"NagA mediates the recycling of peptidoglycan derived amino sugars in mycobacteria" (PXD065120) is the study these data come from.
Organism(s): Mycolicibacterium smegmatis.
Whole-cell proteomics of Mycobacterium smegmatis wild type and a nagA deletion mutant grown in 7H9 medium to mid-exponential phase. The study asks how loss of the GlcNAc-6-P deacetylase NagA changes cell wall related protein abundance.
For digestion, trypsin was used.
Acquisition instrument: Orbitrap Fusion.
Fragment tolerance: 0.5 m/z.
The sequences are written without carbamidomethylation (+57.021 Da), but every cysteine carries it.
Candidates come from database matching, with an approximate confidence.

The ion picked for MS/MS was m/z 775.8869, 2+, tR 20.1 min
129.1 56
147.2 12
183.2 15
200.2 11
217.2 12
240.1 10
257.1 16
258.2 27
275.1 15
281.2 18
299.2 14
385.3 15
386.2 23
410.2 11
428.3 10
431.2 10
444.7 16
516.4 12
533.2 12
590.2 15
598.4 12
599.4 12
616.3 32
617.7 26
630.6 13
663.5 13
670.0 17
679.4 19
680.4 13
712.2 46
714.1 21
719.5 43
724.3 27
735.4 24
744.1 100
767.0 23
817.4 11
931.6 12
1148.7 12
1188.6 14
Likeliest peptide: KAVEQNAM[+15.9949]M[+15.9949]LQQK [0.99]
Chemical formula: C63H111N19O22S2
Monoisotopic mass: 1549.7592 Da
Precursor mass error: -0.0 ppm
Share of listed intensity explained: 48%
Cleavages seen: 9 of 12
Protein match: 35 kDa protein (MSMEG_2695, A0QVU2)
Taxon: Mycolicibacterium smegmatis
Assignments: [(129.1, "y1-H2O+"), (147.2, "y1+"), (183.2, "b2-NH3+"), (200.2, "b2+"), (257.1, "y2-H2O+"), (258.2, "y2-NH3+"), (275.1, "y2+"), (281.2, "b3-H2O+"), (299.2, "b3+"), (385.3, "y3-H2O+"), (386.2, "y3-NH3+"), (410.2, "b4-H2O+"), (428.3, "b4+"), (444.7, "b8++"), (516.4, "y4+"), (663.5, "y5+"), (712.2, "y12++"), (724.3, "b7-NH3+"), (767.0, "precursor-H2O++"), (1148.7, "b10+")]